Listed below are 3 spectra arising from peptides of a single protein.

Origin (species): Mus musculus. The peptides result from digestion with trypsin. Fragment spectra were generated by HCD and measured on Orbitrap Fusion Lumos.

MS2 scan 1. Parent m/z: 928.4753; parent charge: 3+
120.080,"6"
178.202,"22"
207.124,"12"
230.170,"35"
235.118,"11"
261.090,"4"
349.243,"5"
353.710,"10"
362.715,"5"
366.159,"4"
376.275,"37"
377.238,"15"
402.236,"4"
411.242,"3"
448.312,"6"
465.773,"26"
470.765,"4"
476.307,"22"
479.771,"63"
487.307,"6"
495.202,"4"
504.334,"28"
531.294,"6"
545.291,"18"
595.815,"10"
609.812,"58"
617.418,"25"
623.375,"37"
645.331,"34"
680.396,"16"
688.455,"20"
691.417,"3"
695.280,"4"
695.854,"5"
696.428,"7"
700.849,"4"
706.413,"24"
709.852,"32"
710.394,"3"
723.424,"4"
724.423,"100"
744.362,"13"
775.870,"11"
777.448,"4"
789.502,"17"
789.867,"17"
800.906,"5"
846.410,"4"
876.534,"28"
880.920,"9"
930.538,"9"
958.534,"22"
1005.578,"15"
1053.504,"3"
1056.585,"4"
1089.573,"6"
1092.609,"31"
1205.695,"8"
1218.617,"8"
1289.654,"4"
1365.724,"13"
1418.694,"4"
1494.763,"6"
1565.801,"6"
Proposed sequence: [TMT6plex]-FVFTPHMEAEC[Carbamidomethyl]LSESTALQK[TMT6plex]
Estimated confidence: 99%
Identified fragments: 376.275 [y1+] | 504.334 [y2+] | 617.418 [y3+] | 688.455 [y4+] | 789.502 [y5+] | 876.534 [y6+] | 1005.578 [y7+] | 1092.609 [y8+] | 1205.695 [y9+] | 1365.724 [y10+] | 1494.763 [y11+] | 1565.801 [y12+] | 377.238 [b1+] | 476.307 [b2+] | 623.375 [b3+] | 724.423 [b4+] | 958.534 [b6+] | 479.771 [b6++] | 1089.573 [b7+] | 545.291 [b7++] | 1218.617 [b8+] | 609.812 [b8++] | 1289.654 [b9+] | 645.331 [b9++] | 1418.694 [b10+] | 709.852 [b10++] | 789.867 [b11++] | 846.410 [b12++] | 487.307 [y2-NH3+] | 706.413 [b4-H2O+] | 470.765 [b6-H2O++] | 700.849 [b10-H2O++] | 880.920 [b13-H2O++] | 349.243 [a1+] | 448.312 [a2+] | 696.428 [a4+] | 930.538 [a6+] | 207.124 [internal PH-CO] | 235.118 [internal PH] | 261.090 [internal ME] | 366.159 [internal PHM] | 495.202 [internal PHME] | 695.280 [internal PHMEAE] | 120.080 [immonium F] | 230.170 [whole tag]

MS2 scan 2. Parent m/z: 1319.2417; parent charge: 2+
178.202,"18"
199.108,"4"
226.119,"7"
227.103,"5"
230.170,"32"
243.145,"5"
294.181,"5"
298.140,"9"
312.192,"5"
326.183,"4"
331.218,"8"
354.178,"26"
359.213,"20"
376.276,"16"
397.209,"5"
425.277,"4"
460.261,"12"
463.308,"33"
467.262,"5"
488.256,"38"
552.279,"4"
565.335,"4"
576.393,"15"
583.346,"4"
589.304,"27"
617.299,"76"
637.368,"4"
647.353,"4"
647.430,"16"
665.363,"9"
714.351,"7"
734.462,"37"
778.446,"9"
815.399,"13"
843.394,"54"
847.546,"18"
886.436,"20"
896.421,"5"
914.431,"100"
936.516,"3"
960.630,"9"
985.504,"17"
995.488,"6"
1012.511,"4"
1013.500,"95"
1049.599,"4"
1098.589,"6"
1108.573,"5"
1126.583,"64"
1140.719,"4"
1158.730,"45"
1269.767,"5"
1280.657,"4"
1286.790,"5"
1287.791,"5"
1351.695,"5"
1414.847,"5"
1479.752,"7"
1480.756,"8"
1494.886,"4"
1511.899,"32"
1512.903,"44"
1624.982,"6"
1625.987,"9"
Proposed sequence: [TMT6plex]-EEEPEAVLPGAQPTLISAISK[TMT6plex]
Estimated confidence: 99%
Identified fragments: 376.276 [y1+] | 463.308 [y2+] | 576.393 [y3+] | 647.430 [y4+] | 734.462 [y5+] | 847.546 [y6+] | 960.630 [y7+] | 1158.730 [y9+] | 1286.790 [y10+] | 1414.847 [y12+] | 1511.899 [y13+] | 1624.982 [y14+] | 359.213 [b1+] | 488.256 [b2+] | 617.299 [b3+] | 714.351 [b4+] | 843.394 [b5+] | 914.431 [b6+] | 1013.500 [b7+] | 1126.583 [b8+] | 1280.657 [b10+] | 1351.695 [b11+] | 1479.752 [b12+] | 1140.719 [y9-H2O+] | 1269.767 [y10-NH3+] | 1494.886 [y13-NH3+] | 896.421 [b6-H2O+] | 995.488 [b7-H2O+] | 1108.573 [b8-H2O+] | 331.218 [a1+] | 460.261 [a2+] | 589.304 [a3+] | 815.399 [a5+] | 886.436 [a6+] | 985.504 [a7+] | 1098.589 [a8+] | 199.108 [internal PT] | 226.119 [internal QP] | 227.103 [internal EP] | 294.181 [internal PTL-H2O] | 298.140 [internal PEA] | 312.192 [internal PTL] | 354.178 [internal PGAQ] | 397.209 [internal PEAV] | 425.277 [internal PTLI] | 552.279 [internal PGAQPT] | 583.346 [internal PTLISA] | 230.170 [whole tag] | 1287.791 [y10+ iso1] | 1480.756 [b12+ iso1] | 1512.903 [y13+ iso1] | 1625.987 [y14+ iso1]

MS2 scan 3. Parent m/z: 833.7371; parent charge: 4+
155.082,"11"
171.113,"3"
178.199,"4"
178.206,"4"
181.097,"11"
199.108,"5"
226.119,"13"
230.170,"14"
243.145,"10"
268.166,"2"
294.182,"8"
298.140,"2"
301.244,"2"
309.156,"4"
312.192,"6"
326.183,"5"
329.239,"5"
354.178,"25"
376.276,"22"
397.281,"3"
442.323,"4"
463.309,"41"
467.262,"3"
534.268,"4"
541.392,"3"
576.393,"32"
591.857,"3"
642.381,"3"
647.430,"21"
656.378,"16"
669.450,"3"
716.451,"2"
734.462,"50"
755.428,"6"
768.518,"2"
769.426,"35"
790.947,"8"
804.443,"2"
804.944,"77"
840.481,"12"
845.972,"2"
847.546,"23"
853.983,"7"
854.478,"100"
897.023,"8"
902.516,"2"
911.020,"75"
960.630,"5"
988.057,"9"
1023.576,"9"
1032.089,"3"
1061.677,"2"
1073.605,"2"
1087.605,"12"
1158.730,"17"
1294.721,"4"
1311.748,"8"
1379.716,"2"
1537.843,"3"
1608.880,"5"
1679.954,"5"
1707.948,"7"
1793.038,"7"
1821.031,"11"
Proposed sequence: [TMT6plex]-VLVQVREEEPEAVLPGAQPTLISAISK[TMT6plex]
Estimated confidence: 99%
Identified fragments: 376.276 [y1+] | 463.309 [y2+] | 576.393 [y3+] | 647.430 [y4+] | 734.462 [y5+] | 847.546 [y6+] | 960.630 [y7+] | 1061.677 [y8+] | 1158.730 [y9+] | 329.239 [b1+] | 442.323 [b2+] | 541.392 [b3+] | 669.450 [b4+] | 768.518 [b5+] | 591.857 [b8++] | 1311.748 [b9+] | 656.378 [b9++] | 1537.843 [b11+] | 769.426 [b11++] | 1608.880 [b12+] | 804.944 [b12++] | 1707.948 [b13+] | 854.478 [b13++] | 1821.031 [b14+] | 911.020 [b14++] | 988.057 [b16++] | 1023.576 [b17++] | 1087.605 [b18++] | 716.451 [y5-H2O+] | 1294.721 [b9-NH3+] | 845.972 [b13-NH3++] | 902.516 [b14-NH3++] | 301.244 [a1+] | 1679.954 [a13+] | 1793.038 [a14+] | 155.082 [internal PG] | 171.113 [internal AV] | 181.097 [internal PT-H2O] | 199.108 [internal PT] | 226.119 [internal QP] | 268.166 [internal LPG] | 294.182 [internal PTL-H2O] | 298.140 [internal PEA] | 312.192 [internal PTL] | 354.178 [internal PGAQ] | 230.170 [whole tag]

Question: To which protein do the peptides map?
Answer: Fatty acid synthase (Fasn, P19096).